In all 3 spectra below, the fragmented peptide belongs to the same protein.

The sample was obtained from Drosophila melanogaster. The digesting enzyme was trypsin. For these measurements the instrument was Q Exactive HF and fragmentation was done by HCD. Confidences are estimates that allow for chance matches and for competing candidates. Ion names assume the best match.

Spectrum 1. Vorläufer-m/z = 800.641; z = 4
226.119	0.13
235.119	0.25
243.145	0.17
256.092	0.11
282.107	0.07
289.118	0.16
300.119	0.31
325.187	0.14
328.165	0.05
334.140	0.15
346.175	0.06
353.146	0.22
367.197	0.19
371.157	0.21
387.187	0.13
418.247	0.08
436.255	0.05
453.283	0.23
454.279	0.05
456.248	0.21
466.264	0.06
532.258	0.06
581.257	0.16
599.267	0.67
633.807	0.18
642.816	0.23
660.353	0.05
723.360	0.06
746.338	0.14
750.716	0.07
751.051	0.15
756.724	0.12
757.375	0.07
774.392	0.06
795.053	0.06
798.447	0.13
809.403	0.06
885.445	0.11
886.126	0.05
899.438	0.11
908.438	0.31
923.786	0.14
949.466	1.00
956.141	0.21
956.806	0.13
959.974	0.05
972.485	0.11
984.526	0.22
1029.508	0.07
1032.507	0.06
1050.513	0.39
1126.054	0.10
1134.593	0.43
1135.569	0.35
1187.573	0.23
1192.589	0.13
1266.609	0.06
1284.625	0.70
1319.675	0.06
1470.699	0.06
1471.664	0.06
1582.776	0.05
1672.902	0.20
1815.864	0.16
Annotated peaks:
- int(PH), 235.12
- int(NK), 243.15
- int(PDS-18), 282.11
- int(PDS), 300.12
- int(PLN), 325.19
- int(PTF-18), 328.17
- b3, 334.14
- int(PTF), 346.18
- y3, 367.20
- int(PDSA), 371.16
- int(DSAL), 387.19
- int(PLNK), 453.28
- y4, 466.26
- int(PTFW), 532.26
- int(PDSALD), 599.27
- y11-18^2, 633.81
- y11^2, 642.82
- y6, 723.36
- y19^3, 756.72
- y20^3, 795.05
- y23^3, 885.45
- y15-18^2, 899.44
- y15^2, 908.44
- y24^3, 923.79
- y8, 949.47
- y25^3, 956.14
- y16^2, 972.49
- y17^2, 1029.51
- y9-18, 1032.51
- y9, 1050.51
- b20^2, 1126.05
- y19^2, 1134.59
- y10, 1187.57
- y11-18, 1266.61
- y11, 1284.63
- y12, 1470.70
- b15, 1582.78
- y15, 1815.86
Suggested sequence: DAFPDSALDPLNKPTFWPHTPEEQVGYK, probability 0.99

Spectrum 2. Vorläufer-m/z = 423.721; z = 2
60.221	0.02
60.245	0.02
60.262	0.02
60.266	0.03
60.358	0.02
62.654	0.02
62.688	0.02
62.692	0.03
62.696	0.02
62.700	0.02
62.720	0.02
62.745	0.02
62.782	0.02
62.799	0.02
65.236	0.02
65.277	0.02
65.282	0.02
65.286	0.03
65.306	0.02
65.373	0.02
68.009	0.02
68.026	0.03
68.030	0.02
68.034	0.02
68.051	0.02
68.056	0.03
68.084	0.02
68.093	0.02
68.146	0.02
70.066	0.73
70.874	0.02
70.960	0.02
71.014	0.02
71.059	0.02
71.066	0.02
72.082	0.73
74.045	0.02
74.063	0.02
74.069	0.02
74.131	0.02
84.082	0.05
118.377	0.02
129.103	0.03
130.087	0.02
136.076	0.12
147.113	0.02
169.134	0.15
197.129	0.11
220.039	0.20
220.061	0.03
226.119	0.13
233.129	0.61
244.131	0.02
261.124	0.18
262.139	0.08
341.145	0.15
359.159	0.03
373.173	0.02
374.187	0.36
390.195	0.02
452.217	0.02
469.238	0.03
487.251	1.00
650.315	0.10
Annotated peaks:
- Imm-P, 70.07
- Imm-V, 72.08
- Imm-K-17, 84.08
- y1-18, 129.10
- y1-17, 130.09
- Imm-Y, 136.08
- y1, 147.11
- a2, 169.13
- b2, 197.13
- int(PQ), 226.12
- int(PY-28), 233.13
- y4^2, 244.13
- int(PY), 261.12
- y2, 262.14
- int(PQD), 341.15
- y3-17, 373.17
- y6^2, 374.19
- y3, 390.20
- y4-18, 469.24
- y4, 487.25
- y5, 650.32
Suggested sequence: VPYPQDK, probability 0.99

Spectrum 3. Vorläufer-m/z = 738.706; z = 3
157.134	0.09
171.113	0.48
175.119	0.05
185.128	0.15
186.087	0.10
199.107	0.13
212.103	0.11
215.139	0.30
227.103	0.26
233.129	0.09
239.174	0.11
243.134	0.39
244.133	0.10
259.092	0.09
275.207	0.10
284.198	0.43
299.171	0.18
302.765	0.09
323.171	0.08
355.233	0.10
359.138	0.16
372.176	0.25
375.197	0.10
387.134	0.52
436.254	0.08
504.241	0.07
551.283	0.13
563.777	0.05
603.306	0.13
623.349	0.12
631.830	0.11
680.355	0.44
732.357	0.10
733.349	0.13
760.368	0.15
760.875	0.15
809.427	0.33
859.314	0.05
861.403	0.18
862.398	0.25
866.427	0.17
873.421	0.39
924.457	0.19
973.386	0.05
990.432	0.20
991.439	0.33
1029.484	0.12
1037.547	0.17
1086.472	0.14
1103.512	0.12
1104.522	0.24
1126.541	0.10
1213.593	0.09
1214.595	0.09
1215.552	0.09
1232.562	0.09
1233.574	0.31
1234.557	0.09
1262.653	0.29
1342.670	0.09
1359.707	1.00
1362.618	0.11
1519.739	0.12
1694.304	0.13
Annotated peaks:
- b2, 171.11
- y2, 275.21
- b3, 284.20
- int(LAN), 299.17
- int(PPQ), 323.17
- b4, 355.23
- int(PEC[Carbamidomethyl]), 387.13
- int(PPQI), 436.25
- int(PPQID), 551.28
- y5, 623.35
- y10^2, 631.83
- y11^2, 680.36
- y12^2, 760.37
- y12^2 M+1, 760.88
- y6, 809.43
- y14^2, 873.42
- y7, 924.46
- y8, 1037.55
- y10, 1262.65
- y11-17, 1342.67
- y11, 1359.71
- y12, 1519.74
Suggested sequence: AVLANPEC[Carbamidomethyl]PPQIDWANYKK, probability 0.99
Likely co-fragmented peptide: IEELEEEVEAER/2 at m/z 737.85, with y1 175.12, b2 243.13, b3 372.18, y3 375.20, y4 504.24, y5 603.31, y6 732.36, y8 990.43, y10 1232.56

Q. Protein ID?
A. ATP synthase subunit d, mitochondrial (ATPsynD, Q24251).

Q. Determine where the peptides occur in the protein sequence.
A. AVLANPECPPQIDWANYKK (41-59), VPYPQDK (79-85), DAFPDSALDPLNKPTFWPHTPEEQVGYK (138-165).

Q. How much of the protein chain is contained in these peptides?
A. The coverage comes to 54 of 178 residues, or 30%.